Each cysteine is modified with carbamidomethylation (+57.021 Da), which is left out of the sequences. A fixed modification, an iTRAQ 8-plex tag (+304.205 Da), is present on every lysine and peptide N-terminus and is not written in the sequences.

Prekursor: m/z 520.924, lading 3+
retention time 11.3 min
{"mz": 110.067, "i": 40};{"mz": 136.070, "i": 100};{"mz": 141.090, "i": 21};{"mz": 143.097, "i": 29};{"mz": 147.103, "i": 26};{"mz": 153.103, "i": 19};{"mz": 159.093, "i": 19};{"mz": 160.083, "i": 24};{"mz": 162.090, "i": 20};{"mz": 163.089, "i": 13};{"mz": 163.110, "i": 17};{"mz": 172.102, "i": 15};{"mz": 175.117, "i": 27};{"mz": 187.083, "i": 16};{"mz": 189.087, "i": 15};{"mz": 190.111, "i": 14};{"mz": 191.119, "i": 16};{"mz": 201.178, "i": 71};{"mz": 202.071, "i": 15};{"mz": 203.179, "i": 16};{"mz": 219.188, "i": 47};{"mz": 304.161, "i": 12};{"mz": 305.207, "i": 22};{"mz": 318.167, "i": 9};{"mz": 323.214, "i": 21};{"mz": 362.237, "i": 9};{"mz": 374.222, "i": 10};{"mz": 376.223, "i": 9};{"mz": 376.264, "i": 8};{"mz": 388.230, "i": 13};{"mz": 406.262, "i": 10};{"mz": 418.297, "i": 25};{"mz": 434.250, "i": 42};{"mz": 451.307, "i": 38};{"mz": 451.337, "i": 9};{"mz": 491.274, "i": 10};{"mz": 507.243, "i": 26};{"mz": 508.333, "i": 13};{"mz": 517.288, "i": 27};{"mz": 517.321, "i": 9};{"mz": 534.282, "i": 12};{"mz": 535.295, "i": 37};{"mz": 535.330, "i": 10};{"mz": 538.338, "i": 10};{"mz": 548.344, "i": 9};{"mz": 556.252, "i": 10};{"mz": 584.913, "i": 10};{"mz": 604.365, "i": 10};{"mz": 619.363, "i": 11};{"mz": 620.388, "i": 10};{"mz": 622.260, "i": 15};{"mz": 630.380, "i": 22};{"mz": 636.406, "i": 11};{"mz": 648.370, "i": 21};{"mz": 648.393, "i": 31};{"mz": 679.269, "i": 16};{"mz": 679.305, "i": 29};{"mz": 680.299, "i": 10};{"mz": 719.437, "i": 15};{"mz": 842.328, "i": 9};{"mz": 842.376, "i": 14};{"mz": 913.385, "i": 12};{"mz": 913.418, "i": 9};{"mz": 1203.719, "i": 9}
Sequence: ETLAYGDSNMR
Assignment confidence: 99%
PTMs: only the fixed ones
Calculated monoisotopic mass: 1559.7557 Da
Bond coverage: 8 of 10
Order taken from the database: S8-M10
Matched peaks:
175.12 → y1
507.24 → y4
622.26 → y5
679.27 → y6
913.39 → y8
434.25 → b1
535.30 → b2
648.39 → b3
719.44 → b4
517.29 → b2-H2O
630.38 → b3-H2O
406.26 → a1
620.39 → a3

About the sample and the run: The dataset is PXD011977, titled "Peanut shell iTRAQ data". The specimen is from Arachis hypogaea. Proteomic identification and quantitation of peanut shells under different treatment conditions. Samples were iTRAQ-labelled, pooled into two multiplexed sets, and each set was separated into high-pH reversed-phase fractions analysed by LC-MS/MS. Conditions of this sample: run type: fraction series; material: shell; extract: high-pH reversed-phase peptide fraction; itraq channels: mixed treatment conditions. Digestion enzyme: trypsin. Spectrometer: TripleTOF 5600.